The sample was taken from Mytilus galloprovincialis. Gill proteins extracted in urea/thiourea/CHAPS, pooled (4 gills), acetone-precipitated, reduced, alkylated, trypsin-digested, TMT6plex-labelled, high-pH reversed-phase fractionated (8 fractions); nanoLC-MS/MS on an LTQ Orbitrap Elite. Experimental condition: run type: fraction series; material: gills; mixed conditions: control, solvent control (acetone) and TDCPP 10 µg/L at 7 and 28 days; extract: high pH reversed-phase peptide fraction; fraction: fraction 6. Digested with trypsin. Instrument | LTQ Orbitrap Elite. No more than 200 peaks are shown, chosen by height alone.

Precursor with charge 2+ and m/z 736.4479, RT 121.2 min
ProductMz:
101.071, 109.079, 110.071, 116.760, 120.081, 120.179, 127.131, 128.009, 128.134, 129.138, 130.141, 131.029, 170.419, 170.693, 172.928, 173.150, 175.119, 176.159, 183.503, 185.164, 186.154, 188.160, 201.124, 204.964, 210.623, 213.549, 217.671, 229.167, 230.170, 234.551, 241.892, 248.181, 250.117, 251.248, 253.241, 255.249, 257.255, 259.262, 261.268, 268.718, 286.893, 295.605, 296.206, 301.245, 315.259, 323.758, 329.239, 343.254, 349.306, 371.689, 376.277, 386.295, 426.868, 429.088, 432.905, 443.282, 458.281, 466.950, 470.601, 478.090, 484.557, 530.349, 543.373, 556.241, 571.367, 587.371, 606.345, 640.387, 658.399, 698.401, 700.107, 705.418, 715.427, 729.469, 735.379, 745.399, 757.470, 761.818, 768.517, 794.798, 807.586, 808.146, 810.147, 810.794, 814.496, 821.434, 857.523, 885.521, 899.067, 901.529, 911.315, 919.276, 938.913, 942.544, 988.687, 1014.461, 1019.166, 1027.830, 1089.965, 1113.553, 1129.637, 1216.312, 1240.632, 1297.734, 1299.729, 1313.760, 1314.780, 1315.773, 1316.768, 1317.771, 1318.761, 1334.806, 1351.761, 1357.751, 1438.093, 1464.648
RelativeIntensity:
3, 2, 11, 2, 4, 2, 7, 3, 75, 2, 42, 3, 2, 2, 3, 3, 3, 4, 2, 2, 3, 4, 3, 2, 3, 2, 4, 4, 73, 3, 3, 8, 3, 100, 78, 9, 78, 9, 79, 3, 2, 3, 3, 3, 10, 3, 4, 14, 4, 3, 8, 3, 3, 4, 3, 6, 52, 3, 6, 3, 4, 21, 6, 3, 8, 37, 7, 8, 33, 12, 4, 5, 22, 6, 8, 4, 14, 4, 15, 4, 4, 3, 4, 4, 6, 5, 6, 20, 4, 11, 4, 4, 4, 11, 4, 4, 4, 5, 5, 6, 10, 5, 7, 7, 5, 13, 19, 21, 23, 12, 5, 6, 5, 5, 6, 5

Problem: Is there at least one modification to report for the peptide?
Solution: Reportable modification: yes; a TMT 6/10/11-plex tag on the N-terminus and a TMT 6/10/11-plex tag on K10.

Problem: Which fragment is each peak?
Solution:
376.28 y1
530.35 y3
587.37 y4
715.43 y5
814.50 y6
901.53 y7
1129.64 y9
343.25 b1
458.28 b2
571.37 b3
658.40 b4
757.47 b5
885.52 b6
942.54 b7
698.40 y5-NH3
640.39 b4-H2O
315.26 a1
543.37 a3
729.47 a5
857.52 a6
101.07 immonium Q
230.17 whole tag
127.13 tag reporter
128.13 tag reporter
129.14 tag reporter
130.14 tag reporter

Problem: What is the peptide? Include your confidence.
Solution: [TMT6plex]-LDISVQGPGK[TMT6plex] [almost certain]